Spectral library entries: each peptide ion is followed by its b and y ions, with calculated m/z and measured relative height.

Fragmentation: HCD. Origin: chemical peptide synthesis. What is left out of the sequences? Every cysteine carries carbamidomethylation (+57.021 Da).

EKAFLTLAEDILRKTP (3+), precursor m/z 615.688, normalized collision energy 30
mz:116.071 int:520 = y1; mz:217.118 int:190 = y2; mz:258.145 int:100 = b2; mz:329.182 int:260 = b3; mz:364.245 int:120 = y6^2+; mz:476.250 int:50 = b4;
mz:486.280 int:70 = y8^2+; mz:501.314 int:80 = y4; mz:521.798 int:130 = y9^2+; mz:578.340 int:160 = y10^2+; mz:614.398 int:180 = y5; mz:628.864 int:520 = y11^2+;
mz:685.406 int:520 = y12^2+; mz:727.482 int:150 = y6; mz:758.940 int:530 = y13^2+; mz:794.459 int:1000 = y14^2+; mz:814.972 int:70 = b14^2+; mz:842.509 int:250 = y7;
mz:865.496 int:200 = b15^2+; mz:874.503 int:70 = b8; mz:971.552 int:250 = y8; mz:1042.589 int:290 = y9; mz:1155.673 int:70 = y10; mz:1256.721 int:70 = y11

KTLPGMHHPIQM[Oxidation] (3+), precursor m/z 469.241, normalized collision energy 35
mz:166.053 int:1000 = y1; mz:230.150 int:60 = b2; mz:294.112 int:180 = y2; mz:343.234 int:100 = b3; mz:383.207 int:10 = b7^2+; mz:451.737 int:390 = b8^2+;
mz:497.308 int:30 = b5; mz:500.263 int:310 = b9^2+; mz:504.249 int:130 = y4; mz:532.244 int:270 = y9^2+; mz:556.805 int:260 = b10^2+; mz:588.786 int:30 = y10^2+;
mz:620.835 int:110 = b11^2+; mz:628.349 int:30 = b6; mz:639.310 int:10 = y11^2+; mz:641.308 int:20 = y5; mz:765.408 int:190 = b7; mz:778.366 int:10 = y6;
mz:902.466 int:150 = b8; mz:1063.481 int:30 = y9

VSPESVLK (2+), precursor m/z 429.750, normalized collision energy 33
mz:147.113 int:340 = y1; mz:187.108 int:400 = b2; mz:260.197 int:200 = y2; mz:284.160 int:10 = b3; mz:336.700 int:1000 = y6^2+; mz:359.265 int:50 = y3;
mz:380.216 int:50 = y7^2+; mz:413.203 int:340 = b4; mz:446.297 int:360 = y4; mz:500.235 int:40 = b5; mz:575.340 int:330 = y5; mz:672.393 int:890 = y6;
mz:759.425 int:280 = y7

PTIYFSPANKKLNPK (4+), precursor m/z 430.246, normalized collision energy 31
mz:147.113 int:80 = y1; mz:199.108 int:100 = b2; mz:244.166 int:200 = y2; mz:312.192 int:210 = b3; mz:337.210 int:240 = y9^3+; mz:358.208 int:50 = y3;
mz:364.245 int:20 = y6^2+; mz:366.221 int:30 = y10^3+; mz:421.266 int:90 = y7^2+; mz:456.785 int:200 = y8^2+; mz:471.293 int:60 = y4; mz:475.255 int:290 = b4;
mz:505.311 int:1000 = y9^2+; mz:548.827 int:270 = y10^2+; mz:599.388 int:80 = y5; mz:622.324 int:70 = b5; mz:703.893 int:30 = y12^2+; mz:727.482 int:40 = y6;
mz:841.525 int:60 = y7; mz:912.562 int:50 = y8; mz:1009.615 int:10 = y9

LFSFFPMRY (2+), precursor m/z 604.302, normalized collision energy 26
mz:182.081 int:10 = y1; mz:261.160 int:300 = b2; mz:338.182 int:10 = y2; mz:348.192 int:110 = b3; mz:357.176 int:30 = y5^2+; mz:469.223 int:10 = y3;
mz:474.226 int:10 = y7^2+; mz:495.260 int:40 = b4; mz:547.760 int:10 = y8^2+; mz:566.276 int:540 = y4; mz:642.329 int:20 = b5; mz:713.344 int:340 = y5;
mz:860.412 int:210 = y6; mz:947.444 int:1000 = y7; mz:1094.513 int:90 = y8

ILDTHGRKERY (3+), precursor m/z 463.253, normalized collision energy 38
mz:182.081 int:40 = y1; mz:227.175 int:40 = b2; mz:338.182 int:150 = y2; mz:443.250 int:50 = b4; mz:467.225 int:50 = y3; mz:473.254 int:100 = y7^2+;
mz:523.778 int:830 = y8^2+; mz:581.292 int:950 = y9^2+; mz:595.320 int:70 = y4; mz:637.834 int:1000 = y10^2+

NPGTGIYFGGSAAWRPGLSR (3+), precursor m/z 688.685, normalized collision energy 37
mz:175.119 int:190 = y1; mz:212.103 int:160 = b2; mz:262.151 int:20 = y2; mz:269.124 int:40 = b3; mz:370.172 int:20 = b4; mz:427.194 int:20 = b5;
mz:507.286 int:20 = y9^2+; mz:529.309 int:310 = y5; mz:540.278 int:20 = b6; mz:550.802 int:20 = y10^2+; mz:579.312 int:90 = y11^2+; mz:607.823 int:380 = y12^2+;
mz:681.357 int:570 = y13^2+; mz:762.889 int:1000 = y14^2+; mz:819.431 int:220 = y15^2+; mz:845.410 int:20 = b17^2+; mz:847.942 int:400 = y16^2+; mz:898.466 int:220 = y17^2+;
mz:926.976 int:250 = y18^2+; mz:964.452 int:20 = b10; mz:975.503 int:20 = y19^2+; mz:1214.639 int:40 = y12

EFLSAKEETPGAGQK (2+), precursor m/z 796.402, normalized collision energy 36
mz:147.113 int:130 = y1; mz:275.171 int:30 = y2; mz:277.118 int:550 = b2; mz:332.193 int:190 = y3; mz:390.202 int:100 = b3; mz:403.230 int:70 = y4;
mz:460.251 int:70 = y5; mz:477.234 int:20 = b4; mz:522.770 int:60 = y10^2+; mz:548.271 int:30 = b5; mz:557.304 int:1000 = y6; mz:601.804 int:60 = y12^2+;
mz:658.352 int:270 = y7; mz:787.394 int:280 = y8; mz:805.409 int:40 = b7; mz:916.437 int:320 = y9; mz:934.452 int:50 = b8; mz:1035.499 int:30 = b9;
mz:1044.532 int:180 = y10; mz:1115.569 int:140 = y11; mz:1202.601 int:200 = y12; mz:1315.685 int:40 = y13

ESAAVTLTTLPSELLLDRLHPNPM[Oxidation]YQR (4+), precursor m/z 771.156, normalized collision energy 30
mz:175.119 int:12 = y1; mz:217.082 int:36 = b2; mz:288.119 int:119 = b3; mz:359.156 int:190 = b4; mz:458.225 int:60 = b5; mz:461.216 int:71 = y7^2+;
mz:559.272 int:24 = b6; mz:664.338 int:95 = y10^2+; mz:699.030 int:298 = y17^3+; mz:710.329 int:48 = y5; mz:736.725 int:107 = y18^3+; mz:770.407 int:71 = y19^3+;
mz:778.394 int:36 = y12^2+; mz:804.090 int:167 = y20^3+; mz:834.936 int:36 = y13^2+; mz:841.784 int:71 = y21^3+; mz:875.467 int:71 = y22^3+; mz:891.478 int:48 = y14^2+;
mz:921.425 int:60 = y7; mz:955.999 int:24 = y15^2+; mz:999.515 int:60 = y16^2+; mz:1048.041 int:1000 = y17^2+; mz:1104.583 int:95 = y18^2+; mz:1155.107 int:143 = y19^2+;
mz:1205.631 int:155 = y20^2+; mz:1262.173 int:24 = y21^2+

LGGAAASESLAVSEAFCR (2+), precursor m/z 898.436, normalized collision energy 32
mz:171.113 int:80 = b2; mz:175.119 int:150 = y1; mz:228.134 int:380 = b3; mz:299.171 int:250 = b4; mz:335.150 int:120 = y2; mz:370.208 int:240 = b5;
mz:441.246 int:200 = b6; mz:482.218 int:110 = y3; mz:553.255 int:330 = y4; mz:682.298 int:170 = y5; mz:744.352 int:40 = b9; mz:769.330 int:920 = y6;
mz:868.398 int:580 = y7; mz:939.435 int:1000 = y8; mz:1052.519 int:450 = y9; mz:1139.551 int:680 = y10; mz:1268.594 int:420 = y11; mz:1355.626 int:830 = y12;
mz:1426.663 int:410 = y13; mz:1497.700 int:130 = y14

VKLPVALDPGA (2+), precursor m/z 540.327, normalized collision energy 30
mz:147.076 int:30 = y2; mz:228.171 int:120 = b2; mz:244.129 int:1000 = y3; mz:341.255 int:90 = b3; mz:359.156 int:250 = y4; mz:418.766 int:30 = b8^2+;
mz:438.307 int:30 = b4; mz:467.292 int:20 = b9^2+; mz:537.376 int:60 = b5; mz:543.277 int:20 = y6; mz:608.413 int:60 = b6; mz:721.497 int:120 = b7;
mz:739.398 int:70 = y8; mz:836.524 int:370 = b8; mz:852.483 int:70 = y9; mz:980.578 int:20 = y10; mz:990.598 int:30 = b10

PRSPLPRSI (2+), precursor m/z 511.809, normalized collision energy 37
mz:132.102 int:67 = y1; mz:219.134 int:133 = y2; mz:254.161 int:633 = b2; mz:324.695 int:33 = b6^2+; mz:341.193 int:133 = b3; mz:402.746 int:433 = b7^2+;
mz:438.246 int:67 = b4; mz:446.262 int:133 = b8^2+; mz:463.283 int:133 = y8^2+; mz:472.288 int:267 = y4; mz:551.330 int:1000 = b5; mz:585.372 int:67 = y5;
mz:648.383 int:33 = b6; mz:682.425 int:633 = y6; mz:769.457 int:1000 = y7

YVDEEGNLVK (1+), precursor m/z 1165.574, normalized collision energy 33
mz:147.113 int:360 = y1; mz:246.181 int:380 = y2; mz:263.139 int:290 = b2; mz:359.265 int:340 = y3; mz:378.166 int:480 = b3; mz:473.308 int:270 = y4;
mz:507.209 int:440 = b4; mz:530.330 int:1000 = y5; mz:636.251 int:220 = b5; mz:693.273 int:160 = b6; mz:788.415 int:300 = y7; mz:807.316 int:400 = b7;
mz:920.400 int:460 = b8